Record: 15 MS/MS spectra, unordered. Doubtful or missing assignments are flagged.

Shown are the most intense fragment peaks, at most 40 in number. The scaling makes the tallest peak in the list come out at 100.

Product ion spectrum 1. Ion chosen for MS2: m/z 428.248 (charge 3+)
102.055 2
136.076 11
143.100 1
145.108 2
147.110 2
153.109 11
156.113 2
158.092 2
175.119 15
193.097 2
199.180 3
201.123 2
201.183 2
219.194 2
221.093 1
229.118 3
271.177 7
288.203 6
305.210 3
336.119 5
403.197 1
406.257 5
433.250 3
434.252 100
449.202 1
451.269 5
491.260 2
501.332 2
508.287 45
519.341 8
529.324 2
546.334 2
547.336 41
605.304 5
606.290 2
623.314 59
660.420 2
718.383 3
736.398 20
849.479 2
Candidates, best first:
- [iTRAQ8plex]-EILDGYLR, very high
Assigned peaks: 175.119 -> y1 | 288.203 -> y2 | 451.269 -> y3 | 508.287 -> y4 | 623.314 -> y5 | 736.398 -> y6 | 849.479 -> y7 | 434.252 -> b1 | 547.336 -> b2 | 660.420 -> b3 | 158.092 -> y1-NH3 | 271.177 -> y2-NH3 | 491.260 -> y4-NH3 | 605.304 -> y5-H2O | 606.290 -> y5-NH3 | 718.383 -> y6-H2O | 529.324 -> b2-H2O | 406.257 -> a1 | 519.341 -> a2 | 193.097 -> int(GY-CO) | 201.123 -> int(LD-CO) | 221.093 -> int(GY) | 229.118 -> int(LD) | 336.119 -> int(DGY) | 449.202 -> int(LDGY) | 102.055 -> E immonium | 136.076 -> Y immonium | 305.210 -> whole tag

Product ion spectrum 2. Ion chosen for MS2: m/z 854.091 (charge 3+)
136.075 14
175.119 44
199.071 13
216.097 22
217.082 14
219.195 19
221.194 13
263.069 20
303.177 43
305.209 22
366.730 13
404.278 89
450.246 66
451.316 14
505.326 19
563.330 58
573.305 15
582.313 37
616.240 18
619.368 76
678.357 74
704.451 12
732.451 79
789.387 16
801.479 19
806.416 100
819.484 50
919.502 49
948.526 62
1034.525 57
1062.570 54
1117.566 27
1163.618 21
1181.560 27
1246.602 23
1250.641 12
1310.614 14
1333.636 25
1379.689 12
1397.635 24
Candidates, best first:
- [iTRAQ8plex]-VTNLSENTSEM[Oxidation]DLQDLFQR, very high
Assigned peaks: 175.119 -> y1 | 303.177 -> y2 | 450.246 -> y3 | 563.330 -> y4 | 678.357 -> y5 | 806.416 -> y6 | 919.502 -> y7 | 1034.525 -> y8 | 1181.560 -> y9 | 1310.614 -> y10 | 1397.635 -> y11 | 404.278 -> b1 | 505.326 -> b2 | 619.368 -> b3 | 732.451 -> b4 | 819.484 -> b5 | 948.526 -> b6 | 1062.570 -> b7 | 1163.618 -> b8 | 1250.641 -> b9 | 1379.689 -> b10 | 789.387 -> y6-NH3 | 1117.566 -> y9-CH4SO | 1246.602 -> y10-CH4SO | 1333.636 -> y11-CH4SO | 801.479 -> b5-H2O | 199.071 -> int(SE-H2O) | 216.097 -> int(TN) | 217.082 -> int(SE) | 263.069 -> int(M[Oxidation]D)

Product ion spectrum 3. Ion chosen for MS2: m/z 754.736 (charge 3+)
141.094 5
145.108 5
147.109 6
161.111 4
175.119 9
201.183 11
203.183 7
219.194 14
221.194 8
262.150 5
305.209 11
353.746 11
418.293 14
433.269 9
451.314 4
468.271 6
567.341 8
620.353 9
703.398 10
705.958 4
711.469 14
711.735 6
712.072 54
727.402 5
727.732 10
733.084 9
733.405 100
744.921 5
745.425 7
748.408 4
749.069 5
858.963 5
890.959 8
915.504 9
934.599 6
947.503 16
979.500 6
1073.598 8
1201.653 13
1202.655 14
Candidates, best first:
- [iTRAQ8plex]-LSDM[Oxidation]M[Oxidation]GNSGVLDK[iTRAQ8plex]VR, high
Assigned peaks: 175.119 -> y1 | 353.746 -> y3++ | 934.599 -> y5 | 748.408 -> y11++ | 418.293 -> b1 | 620.353 -> b3 | 733.405 -> parent-CH4SO+++ | 749.069 -> parent-NH3+++ | 305.209 -> whole tag

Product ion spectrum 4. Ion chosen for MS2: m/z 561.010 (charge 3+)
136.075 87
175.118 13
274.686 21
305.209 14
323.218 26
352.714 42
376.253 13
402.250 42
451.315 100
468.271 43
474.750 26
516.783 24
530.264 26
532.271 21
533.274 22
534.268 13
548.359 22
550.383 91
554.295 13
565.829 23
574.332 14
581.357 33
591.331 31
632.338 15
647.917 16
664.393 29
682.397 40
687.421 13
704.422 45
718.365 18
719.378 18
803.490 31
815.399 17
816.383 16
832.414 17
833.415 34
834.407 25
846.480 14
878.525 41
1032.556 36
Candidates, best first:
- [iTRAQ8plex]-ASQLVNDVVK[iTRAQ8plex], very high
Assigned peaks: 451.315 -> y1 | 550.383 -> y2 | 878.525 -> y5 | 376.253 -> b1 | 591.331 -> b3 | 704.422 -> b4 | 803.490 -> b5 | 1032.556 -> b7 | 305.209 -> whole tag

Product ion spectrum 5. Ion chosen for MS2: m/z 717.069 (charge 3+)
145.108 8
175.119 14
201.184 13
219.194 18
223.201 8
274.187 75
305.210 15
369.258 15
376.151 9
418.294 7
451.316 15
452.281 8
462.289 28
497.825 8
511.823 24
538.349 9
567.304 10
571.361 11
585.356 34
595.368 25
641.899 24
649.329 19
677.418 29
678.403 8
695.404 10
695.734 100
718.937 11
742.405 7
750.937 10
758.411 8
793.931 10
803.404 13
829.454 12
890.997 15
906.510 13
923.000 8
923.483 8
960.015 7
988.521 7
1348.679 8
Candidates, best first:
- [iTRAQ8plex]-K[iTRAQ8plex]GEVFLAM[Oxidation]PYDVR, very high
Assigned peaks: 175.119 -> y1 | 274.187 -> y2 | 649.329 -> y5 | 369.258 -> b1++ | 462.289 -> b3++ | 511.823 -> b4++ | 585.356 -> b5++ | 641.899 -> b6++ | 677.418 -> b7++ | 750.937 -> b8++ | 803.404 -> y7-CH4SO | 1348.679 -> y12-CH4SO | 695.734 -> parent-CH4SO+++ | 376.151 -> int(PYD) | 305.210 -> whole tag

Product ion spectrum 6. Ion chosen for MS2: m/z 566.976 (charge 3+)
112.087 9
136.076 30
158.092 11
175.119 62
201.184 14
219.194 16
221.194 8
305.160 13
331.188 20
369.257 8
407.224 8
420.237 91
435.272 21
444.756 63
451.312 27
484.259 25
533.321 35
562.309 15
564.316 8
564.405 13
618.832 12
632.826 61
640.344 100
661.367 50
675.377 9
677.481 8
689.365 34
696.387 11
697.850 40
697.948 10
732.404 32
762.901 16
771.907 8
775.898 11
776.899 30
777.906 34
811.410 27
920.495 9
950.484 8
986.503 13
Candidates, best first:
- [iTRAQ8plex]-DLYDRAPELFR, very high
Assigned peaks: 175.119 -> y1 | 435.272 -> y3 | 564.316 -> y4 | 661.367 -> y5 | 331.188 -> y5++ | 732.404 -> y6 | 444.756 -> y7++ | 640.344 -> y10++ | 420.237 -> b1 | 533.321 -> b2 | 696.387 -> b3 | 811.410 -> b4 | 484.259 -> b5++ | 632.826 -> b8++ | 689.365 -> b9++ | 762.901 -> b10++ | 158.092 -> y1-NH3 | 305.160 -> y2-NH3 | 986.503 -> y8-NH3 | 950.484 -> b5-NH3 | 112.087 -> R-NH3 immonium | 136.076 -> Y immonium

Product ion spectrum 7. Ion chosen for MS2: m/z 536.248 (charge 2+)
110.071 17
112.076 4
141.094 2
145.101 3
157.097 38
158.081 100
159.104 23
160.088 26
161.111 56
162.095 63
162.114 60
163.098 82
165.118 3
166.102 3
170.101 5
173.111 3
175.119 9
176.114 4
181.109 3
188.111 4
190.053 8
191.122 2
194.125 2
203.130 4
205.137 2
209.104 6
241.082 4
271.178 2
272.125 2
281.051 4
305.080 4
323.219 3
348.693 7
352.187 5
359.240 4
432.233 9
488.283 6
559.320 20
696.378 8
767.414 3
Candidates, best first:
- [Acetyl]-M[Oxidation]DAHAEALR, high
Assigned peaks: 175.119 -> y1 | 359.240 -> y3 | 488.283 -> y4 | 559.320 -> y5 | 696.378 -> y6 | 348.693 -> y6++ | 767.414 -> y7 | 190.053 -> b1 | 305.080 -> b2 | 271.178 -> y2-NH3 | 241.082 -> b2-CH4SO | 110.071 -> H immonium

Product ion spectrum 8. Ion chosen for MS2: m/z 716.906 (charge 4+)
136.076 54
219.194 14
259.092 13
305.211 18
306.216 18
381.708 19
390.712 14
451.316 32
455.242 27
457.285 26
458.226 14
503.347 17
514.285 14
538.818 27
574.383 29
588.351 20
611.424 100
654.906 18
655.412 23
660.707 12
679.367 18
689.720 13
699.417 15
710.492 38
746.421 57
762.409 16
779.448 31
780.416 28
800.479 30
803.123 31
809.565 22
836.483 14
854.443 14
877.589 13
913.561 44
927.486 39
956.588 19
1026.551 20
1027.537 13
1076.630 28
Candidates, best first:
- [iTRAQ8plex]-M[Oxidation]AGVTFVQSVESPALAM[Oxidation]VVPLLLR, high
Assigned peaks: 611.424 -> y5 | 306.216 -> y5++ | 710.492 -> y6 | 809.565 -> y7 | 956.588 -> y8 | 654.906 -> y12++ | 679.367 -> b4 | 780.416 -> b5 | 927.486 -> b6 | 1026.551 -> b7 | 762.409 -> b5-H2O | 305.211 -> whole tag | 655.412 -> y12++ iso1

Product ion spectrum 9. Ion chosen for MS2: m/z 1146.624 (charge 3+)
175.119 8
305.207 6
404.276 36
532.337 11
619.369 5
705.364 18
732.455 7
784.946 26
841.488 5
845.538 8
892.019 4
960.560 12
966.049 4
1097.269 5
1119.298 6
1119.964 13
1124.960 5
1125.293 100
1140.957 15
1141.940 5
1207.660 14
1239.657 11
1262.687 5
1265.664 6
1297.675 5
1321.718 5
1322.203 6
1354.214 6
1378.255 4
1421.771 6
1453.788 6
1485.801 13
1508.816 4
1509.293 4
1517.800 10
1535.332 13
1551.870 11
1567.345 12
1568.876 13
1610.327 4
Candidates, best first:
- [iTRAQ8plex]-VQSLLDSSQM[Oxidation]VFTIPAGSITVAQTQALRR, high
Assigned peaks: 175.119 -> y1 | 1568.876 -> y15 | 784.946 -> y15++ | 841.488 -> y16++ | 892.019 -> y17++ | 1239.657 -> y23++ | 1453.788 -> y27++ | 1517.800 -> y28++ | 404.276 -> b1 | 532.337 -> b2 | 619.369 -> b3 | 732.455 -> b4 | 845.538 -> b5 | 960.560 -> b6 | 1262.687 -> b9 | 1551.870 -> y15-NH3 | 1207.660 -> y23-CH4SO++ | 1421.771 -> y27-CH4SO++ | 1485.801 -> y28-CH4SO++ | 1509.293 -> y28-NH3++ | 1125.293 -> parent-CH4SO+++ | 1140.957 -> parent-NH3+++

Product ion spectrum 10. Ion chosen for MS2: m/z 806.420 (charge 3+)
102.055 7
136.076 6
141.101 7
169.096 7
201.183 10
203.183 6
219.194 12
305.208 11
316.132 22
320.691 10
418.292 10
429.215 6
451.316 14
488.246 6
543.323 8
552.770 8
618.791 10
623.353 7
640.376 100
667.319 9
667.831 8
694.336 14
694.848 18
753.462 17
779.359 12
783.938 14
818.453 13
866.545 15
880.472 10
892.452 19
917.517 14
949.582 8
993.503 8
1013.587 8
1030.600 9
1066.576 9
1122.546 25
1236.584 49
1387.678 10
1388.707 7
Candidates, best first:
- [iTRAQ8plex]-SEEELTENPAM[Oxidation]LLPPISAR, very high
Assigned peaks: 543.323 -> y5 | 640.376 -> y6 | 320.691 -> y6++ | 753.462 -> y7 | 866.545 -> y8 | 1013.587 -> y9 | 892.452 -> b5 | 993.503 -> b6 | 1122.546 -> b7 | 1236.584 -> b8 | 623.353 -> y6-NH3 | 949.582 -> y9-CH4SO | 141.101 -> int(PA-CO) | 169.096 -> int(PA) | 316.132 -> int(PAM[Oxidation]) | 429.215 -> int(PAM[Oxidation]L) | 102.055 -> E immonium

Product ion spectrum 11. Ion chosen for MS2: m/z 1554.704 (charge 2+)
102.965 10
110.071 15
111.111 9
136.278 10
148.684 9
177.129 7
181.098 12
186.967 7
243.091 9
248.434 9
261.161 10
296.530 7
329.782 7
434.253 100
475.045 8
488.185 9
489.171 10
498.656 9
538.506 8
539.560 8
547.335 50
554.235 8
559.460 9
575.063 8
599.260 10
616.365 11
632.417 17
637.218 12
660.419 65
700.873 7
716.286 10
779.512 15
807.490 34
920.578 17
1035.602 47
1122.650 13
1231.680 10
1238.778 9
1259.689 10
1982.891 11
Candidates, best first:
- [iTRAQ8plex]-ELLFLDSHTSQTAM[Oxidation]DPM[Oxidation]ENDDYSI, high
Assigned peaks: 434.253 -> b1 | 547.335 -> b2 | 660.419 -> b3 | 807.490 -> b4 | 920.578 -> b5 | 1035.602 -> b6 | 1122.650 -> b7 | 1259.689 -> b8 | 632.417 -> a3 | 261.161 -> int(LF) | 110.071 -> H immonium

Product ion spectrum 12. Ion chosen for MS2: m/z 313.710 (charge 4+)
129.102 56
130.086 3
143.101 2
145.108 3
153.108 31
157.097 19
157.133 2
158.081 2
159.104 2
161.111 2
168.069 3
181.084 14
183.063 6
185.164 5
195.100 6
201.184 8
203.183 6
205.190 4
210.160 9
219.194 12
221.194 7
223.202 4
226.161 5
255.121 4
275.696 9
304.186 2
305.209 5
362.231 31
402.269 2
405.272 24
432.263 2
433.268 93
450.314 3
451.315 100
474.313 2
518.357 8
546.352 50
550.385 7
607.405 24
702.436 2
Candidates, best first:
- [iTRAQ8plex]-GAIVGVK[iTRAQ8plex], very high
Assigned peaks: 451.315 -> y1 | 226.161 -> y1++ | 550.385 -> y2 | 275.696 -> y2++ | 607.405 -> y3 | 362.231 -> b1 | 433.268 -> b2 | 546.352 -> b3 | 702.436 -> b5 | 405.272 -> a2 | 518.357 -> a3 | 129.102 -> int(VG-CO) | 157.097 -> int(VG) | 305.209 -> whole tag

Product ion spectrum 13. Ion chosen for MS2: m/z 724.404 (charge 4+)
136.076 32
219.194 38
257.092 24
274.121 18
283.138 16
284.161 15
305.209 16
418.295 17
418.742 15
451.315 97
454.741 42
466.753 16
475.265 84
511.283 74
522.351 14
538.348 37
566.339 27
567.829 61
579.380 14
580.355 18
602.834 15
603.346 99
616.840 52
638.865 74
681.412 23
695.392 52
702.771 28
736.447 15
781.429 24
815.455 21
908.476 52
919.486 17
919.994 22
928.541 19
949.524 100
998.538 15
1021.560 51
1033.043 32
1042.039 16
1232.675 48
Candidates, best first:
- [iTRAQ8plex]-M[Oxidation]QASAVLLAALC[Carbamidomethyl]IPSVPANESK[iTRAQ8plex], high
Assigned peaks: 451.315 -> y1 | 538.348 -> y2 | 781.429 -> y4 | 949.524 -> y6 | 475.265 -> y6++ | 1232.675 -> y9 | 616.840 -> y9++ | 908.476 -> b6 | 1021.560 -> b7 | 466.753 -> y6-NH3++ | 283.138 -> int(PAN) | 284.161 -> int(PSV) | 305.209 -> whole tag

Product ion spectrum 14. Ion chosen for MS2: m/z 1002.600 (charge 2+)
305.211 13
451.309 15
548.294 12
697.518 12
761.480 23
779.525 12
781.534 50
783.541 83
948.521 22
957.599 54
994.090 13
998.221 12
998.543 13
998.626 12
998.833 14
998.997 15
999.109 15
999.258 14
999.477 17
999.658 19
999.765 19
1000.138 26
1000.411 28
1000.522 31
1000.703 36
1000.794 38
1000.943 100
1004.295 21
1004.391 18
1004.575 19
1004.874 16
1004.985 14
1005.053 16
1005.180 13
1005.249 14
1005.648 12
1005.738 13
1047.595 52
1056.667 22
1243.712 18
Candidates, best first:
- [iTRAQ8plex]-AGDTVTVVPVPNVK[iTRAQ8plex], high
Assigned peaks: 761.480 -> y4 | 957.599 -> y6 | 1056.667 -> y7 | 548.294 -> b3 | 948.521 -> b7 | 1047.595 -> b8 | 1243.712 -> b10 | 994.090 -> parent-NH3++ | 305.211 -> whole tag

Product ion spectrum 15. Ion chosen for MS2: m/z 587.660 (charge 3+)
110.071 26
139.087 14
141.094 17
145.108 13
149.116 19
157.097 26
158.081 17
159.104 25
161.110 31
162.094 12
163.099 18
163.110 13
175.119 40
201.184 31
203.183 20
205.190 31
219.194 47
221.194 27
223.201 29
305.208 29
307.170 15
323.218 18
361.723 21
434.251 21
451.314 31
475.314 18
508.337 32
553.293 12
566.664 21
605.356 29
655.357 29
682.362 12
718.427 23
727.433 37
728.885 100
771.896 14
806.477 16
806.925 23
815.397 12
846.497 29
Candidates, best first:
- [iTRAQ8plex]-FGGSSLADK[iTRAQ8plex]DR, moderate
- [iTRAQ8plex]-GVGSIQVC[Carbamidomethyl]M[Oxidation]GK[iTRAQ8plex] isolated at M+1, very low
Assigned peaks (first sequence): 175.119 -> y1 | 361.723 -> y3++ | 655.357 -> y10++

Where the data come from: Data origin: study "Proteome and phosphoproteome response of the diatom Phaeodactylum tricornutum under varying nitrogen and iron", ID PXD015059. The sample comes from Phaeodactylum tricornutum. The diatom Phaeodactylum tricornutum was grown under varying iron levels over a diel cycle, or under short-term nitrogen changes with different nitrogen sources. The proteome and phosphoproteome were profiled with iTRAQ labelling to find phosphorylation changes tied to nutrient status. Enzyme: trypsin. Note that the instrument was LTQ Orbitrap Velos.